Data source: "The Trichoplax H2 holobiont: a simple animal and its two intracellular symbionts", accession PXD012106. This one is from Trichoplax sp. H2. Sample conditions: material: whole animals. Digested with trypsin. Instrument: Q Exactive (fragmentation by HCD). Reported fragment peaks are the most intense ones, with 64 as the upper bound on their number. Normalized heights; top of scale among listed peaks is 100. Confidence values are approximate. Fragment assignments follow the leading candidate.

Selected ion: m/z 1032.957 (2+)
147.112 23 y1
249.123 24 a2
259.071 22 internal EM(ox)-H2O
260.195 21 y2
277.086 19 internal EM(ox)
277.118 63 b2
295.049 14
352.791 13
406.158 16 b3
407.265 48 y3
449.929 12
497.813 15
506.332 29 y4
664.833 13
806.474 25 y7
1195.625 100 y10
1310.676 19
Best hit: FEEM(ox)SDDPEYSNVVFLK
Match confidence: almost certain
Modifications: oxidation on M4 | Chemical formula: C92H133N19O33S | Matched intensity: 82% | Bond coverage: 8 of 16 | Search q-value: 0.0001 | Source protein: Thioredoxin (TRIADDRAFT_62226, B3SD68) | Residues the ladder does not order: F1-E2, M4-D7, P8-Y10, S11-V13